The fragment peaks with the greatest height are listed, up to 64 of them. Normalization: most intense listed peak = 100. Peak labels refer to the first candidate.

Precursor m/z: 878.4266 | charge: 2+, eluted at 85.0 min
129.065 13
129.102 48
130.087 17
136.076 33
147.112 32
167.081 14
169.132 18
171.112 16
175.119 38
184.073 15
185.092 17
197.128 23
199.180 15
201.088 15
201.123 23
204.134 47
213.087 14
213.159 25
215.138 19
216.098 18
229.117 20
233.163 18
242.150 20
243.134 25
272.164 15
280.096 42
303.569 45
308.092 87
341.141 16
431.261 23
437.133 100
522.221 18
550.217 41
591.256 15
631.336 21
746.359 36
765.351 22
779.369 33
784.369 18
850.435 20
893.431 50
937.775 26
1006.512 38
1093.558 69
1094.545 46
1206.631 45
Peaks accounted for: 147.112 [y1 +K], 204.134 [y2 +G], 431.261 [y4 +NL], 631.336 [y6 +AE], 746.359 [y7 +D], 893.431 [y8 +F], 1006.512 [y9 +L], 1093.558 [y10 +S], 1206.631 [y11 +L], 308.092 [b3 +C(+47.98)GV], 437.133 [b4 +E], 550.217 [b5 +I], 129.102 [y1-H2O], 130.087 [y1-NH3], 280.096 [a3], 522.221 [a5], 171.112 [LG internal], 201.088 [AE internal], 201.123 [LS internal], 215.138 [EI-CO internal], 229.117 [VE internal], 243.134 [EI internal]
Leading candidate: C(+47.98)GVEILSLFDAENLGK
Conf.: 85%
Close rivals: none
Theoretical neutral mass: 1754.8397 Da | Mass error: -0.6 ppm | Matched intensity: 61% | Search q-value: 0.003 | Order not shown by the fragments: C1-V3, A11-E12, N13-L14

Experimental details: Source species: Bos taurus. Experimental condition: strain: German Holstein; material: kidney cortex and medulla; medium: total mixed ration, 15% crude protein. Proteins were subjected to digestion with trypsin. Spectra were acquired on Q Exactive HF.